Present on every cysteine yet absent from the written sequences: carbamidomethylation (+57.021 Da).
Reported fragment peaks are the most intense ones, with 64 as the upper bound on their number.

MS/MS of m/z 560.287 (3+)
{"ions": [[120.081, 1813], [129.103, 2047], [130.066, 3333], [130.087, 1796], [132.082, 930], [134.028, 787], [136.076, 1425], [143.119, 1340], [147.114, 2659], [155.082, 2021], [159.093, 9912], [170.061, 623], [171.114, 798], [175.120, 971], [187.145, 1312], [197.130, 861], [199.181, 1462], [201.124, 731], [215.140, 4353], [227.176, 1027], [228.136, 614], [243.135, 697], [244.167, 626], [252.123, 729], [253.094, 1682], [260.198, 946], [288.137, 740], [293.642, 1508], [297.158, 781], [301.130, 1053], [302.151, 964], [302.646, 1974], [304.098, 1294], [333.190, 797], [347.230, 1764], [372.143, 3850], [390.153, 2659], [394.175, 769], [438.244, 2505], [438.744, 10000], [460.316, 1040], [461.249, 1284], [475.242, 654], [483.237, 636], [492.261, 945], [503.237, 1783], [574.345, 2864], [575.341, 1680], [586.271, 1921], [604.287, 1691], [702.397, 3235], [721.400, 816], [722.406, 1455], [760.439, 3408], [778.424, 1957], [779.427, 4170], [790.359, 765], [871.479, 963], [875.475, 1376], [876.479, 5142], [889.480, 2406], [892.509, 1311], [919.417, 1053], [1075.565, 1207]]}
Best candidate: HDHLTWEWNLSIK
Certainty: confident, 99%
Mods: none | Elemental formula: C78H111N21O21 | Calculated monoisotopic mass: 1677.8263 Da | Matched intensity: 48% | Backbone bonds with an ion: 10 of 12 | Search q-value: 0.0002 | Source protein: Rho GDP dissociation inhibitor beta (ARHGDIB, A0A9L0TM36) | Taxon: Equus caballus | Order not fixed by the main ion series: H1-D2, W8-N9
Matched peaks: 129.103 = y1-18; 130.087 = y1-17; 147.114 = y1; 159.093 = imm. W; 187.145 = internal LT-28; 197.130 = internal LT-18; 201.124 = internal LS; 215.140 = internal LT; 228.136 = internal NL; 252.123 = b4^2+; 253.094 = b2; 260.198 = y2; 288.137 = internal TW; 293.642 = b5-18^2+; 301.130 = internal WN; 302.646 = b5^2+; 347.230 = y3; 372.143 = b3-18; 390.153 = b3; 460.316 = y4; 475.242 = a4; 503.237 = b4; 586.271 = b5-18; 604.287 = b5; 760.439 = y6; 790.359 = b6; 871.479 = y7-18; 889.480 = y7; 919.417 = b7; 1075.565 = y8

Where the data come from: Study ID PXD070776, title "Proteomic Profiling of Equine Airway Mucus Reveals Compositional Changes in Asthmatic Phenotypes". Sample from Equus caballus. Conditions of this sample: material: airway mucus from bronchoalveolar lavage fluid; extract: Alcian Blue precipitated mucus pellet, FASP tryptic digest. Protein cleavage by trypsin. Instrument = Q Exactive HF; fragmentation = HCD.